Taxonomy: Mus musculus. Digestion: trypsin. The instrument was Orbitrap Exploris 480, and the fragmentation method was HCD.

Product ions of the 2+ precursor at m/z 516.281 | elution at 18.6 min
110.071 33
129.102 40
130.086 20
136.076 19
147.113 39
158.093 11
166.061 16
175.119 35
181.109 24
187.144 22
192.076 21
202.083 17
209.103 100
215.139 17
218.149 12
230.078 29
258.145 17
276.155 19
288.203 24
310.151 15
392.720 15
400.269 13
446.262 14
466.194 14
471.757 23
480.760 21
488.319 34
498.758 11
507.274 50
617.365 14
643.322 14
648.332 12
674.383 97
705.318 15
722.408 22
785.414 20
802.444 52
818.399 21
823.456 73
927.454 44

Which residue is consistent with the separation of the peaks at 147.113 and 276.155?
Delta = 129.042; match: glutamate (E) (residue mass 129.043).

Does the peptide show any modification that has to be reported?
No modification to report.

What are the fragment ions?
147.11 y1 +K
276.16 y2 +E
446.26 y4 +GI
722.41 y6 +YL
823.46 y7 +T
480.76 y8^2 +H
209.10 b2 +AH
310.15 b3 +T
643.32 b6 +YLG
129.10 y1-H2O
130.09 y1-NH3
258.15 y2-H2O
471.76 y8-H2O^2
181.11 a2
507.27 prec-H2O^2
110.07 Imm-H
136.08 Imm-Y

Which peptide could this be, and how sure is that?
AHTYLGIEK
Certainty: 0.99

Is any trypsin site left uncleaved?
No site was missed.

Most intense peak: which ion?
You are looking at b2 at m/z 209.103, which corresponds to the first 2 residues (AH), charge 1+.

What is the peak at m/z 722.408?
m/z 722.408 is labelled y6, which refers to the last 6 residues (YLGIEK), charge 1+.

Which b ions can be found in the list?
b2, b3 and b6.